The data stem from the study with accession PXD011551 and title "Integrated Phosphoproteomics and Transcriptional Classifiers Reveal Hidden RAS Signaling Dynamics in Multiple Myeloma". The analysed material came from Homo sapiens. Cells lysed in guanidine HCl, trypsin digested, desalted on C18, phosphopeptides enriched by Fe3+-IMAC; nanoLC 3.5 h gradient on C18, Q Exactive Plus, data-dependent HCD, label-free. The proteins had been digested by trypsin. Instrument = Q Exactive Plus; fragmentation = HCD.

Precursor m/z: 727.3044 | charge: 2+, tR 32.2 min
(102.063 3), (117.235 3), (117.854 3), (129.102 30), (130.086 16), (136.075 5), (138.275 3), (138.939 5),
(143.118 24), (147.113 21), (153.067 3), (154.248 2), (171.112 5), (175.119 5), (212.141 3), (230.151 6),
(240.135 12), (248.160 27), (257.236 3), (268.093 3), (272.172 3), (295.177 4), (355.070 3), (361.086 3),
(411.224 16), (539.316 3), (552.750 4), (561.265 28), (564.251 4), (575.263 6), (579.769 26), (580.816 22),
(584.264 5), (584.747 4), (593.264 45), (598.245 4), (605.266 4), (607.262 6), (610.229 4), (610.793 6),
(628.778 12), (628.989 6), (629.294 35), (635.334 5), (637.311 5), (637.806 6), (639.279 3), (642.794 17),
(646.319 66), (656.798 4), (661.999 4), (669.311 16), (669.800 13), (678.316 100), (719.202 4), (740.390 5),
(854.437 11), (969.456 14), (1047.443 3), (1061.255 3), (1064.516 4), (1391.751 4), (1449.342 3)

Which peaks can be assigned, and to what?
y1 +K = 147.113, y2 +T = 248.160, y3 +Y = 411.224, y4 +K = 539.316, y6 +SN = 740.390, y7 +N = 854.437, y8 +D = 969.456, b2 +AV = 171.112, y1-H2O = 129.102, y1-NH3 = 130.086, y2-H2O = 230.151, y10-H3PO4²⁺ = 593.264, y11-H3PO4²⁺ = 642.794, b3-H3PO4 = 240.135, b11-H3PO4²⁺ = 605.266, a2 = 143.118, precursor-H3PO4²⁺ = 678.316, Imm-Y = 136.075

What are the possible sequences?
AVS[+79.9663]M[+15.9949]DNSNKYTK (prob. 99%)